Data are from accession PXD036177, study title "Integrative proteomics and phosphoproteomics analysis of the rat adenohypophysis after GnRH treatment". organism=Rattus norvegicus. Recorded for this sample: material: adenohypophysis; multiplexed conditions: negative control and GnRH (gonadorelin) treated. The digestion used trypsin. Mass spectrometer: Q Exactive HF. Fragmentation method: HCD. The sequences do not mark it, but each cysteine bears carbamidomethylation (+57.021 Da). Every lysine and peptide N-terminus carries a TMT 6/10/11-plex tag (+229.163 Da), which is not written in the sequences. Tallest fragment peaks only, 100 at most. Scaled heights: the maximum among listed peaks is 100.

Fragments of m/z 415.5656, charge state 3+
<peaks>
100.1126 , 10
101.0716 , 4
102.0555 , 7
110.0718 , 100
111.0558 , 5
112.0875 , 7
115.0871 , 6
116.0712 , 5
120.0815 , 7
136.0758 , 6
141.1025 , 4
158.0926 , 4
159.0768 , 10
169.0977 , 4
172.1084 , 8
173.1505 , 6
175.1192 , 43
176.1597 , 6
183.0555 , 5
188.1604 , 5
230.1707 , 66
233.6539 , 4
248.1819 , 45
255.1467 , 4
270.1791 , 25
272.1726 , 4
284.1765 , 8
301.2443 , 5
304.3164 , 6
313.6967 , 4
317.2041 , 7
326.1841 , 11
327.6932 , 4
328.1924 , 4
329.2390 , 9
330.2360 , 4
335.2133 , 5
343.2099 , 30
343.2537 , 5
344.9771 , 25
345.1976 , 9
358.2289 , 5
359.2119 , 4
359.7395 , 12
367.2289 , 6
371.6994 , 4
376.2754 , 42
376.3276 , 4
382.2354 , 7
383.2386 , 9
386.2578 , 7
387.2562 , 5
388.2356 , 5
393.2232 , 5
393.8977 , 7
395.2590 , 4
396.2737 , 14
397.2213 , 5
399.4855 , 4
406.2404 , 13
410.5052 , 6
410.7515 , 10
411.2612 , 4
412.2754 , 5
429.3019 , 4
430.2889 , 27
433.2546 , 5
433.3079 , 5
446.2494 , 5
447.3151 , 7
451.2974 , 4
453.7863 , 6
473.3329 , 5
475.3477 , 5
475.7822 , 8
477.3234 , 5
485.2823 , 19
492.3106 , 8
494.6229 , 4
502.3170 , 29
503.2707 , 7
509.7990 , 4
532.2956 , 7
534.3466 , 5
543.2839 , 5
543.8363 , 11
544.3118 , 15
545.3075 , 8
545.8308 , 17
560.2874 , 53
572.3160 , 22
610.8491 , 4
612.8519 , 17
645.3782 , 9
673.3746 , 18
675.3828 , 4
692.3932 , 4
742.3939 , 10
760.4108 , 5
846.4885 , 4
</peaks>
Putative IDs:
1) SEGGLSAAPAR (confident)
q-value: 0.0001
Stretches of unproven order: P9-A10
Explained peaks: 175.1192 = y1, 343.2099 = y3, 172.1084 = y3++, 485.2823 = y5, 572.3160 = y6, 317.2041 = b1, 446.2494 = b2, 503.2707 = b3, 560.2874 = b4, 673.3746 = b5, 760.4108 = b6, 158.0926 = y1-NH3, 326.1841 = y3-NH3, 397.2213 = y4-NH3, 742.3939 = b6-H2O, 532.2956 = a4, 645.3782 = a5, 102.0555 = imm(E), 112.0875 = imm(R-NH3), 230.1707 = whole tag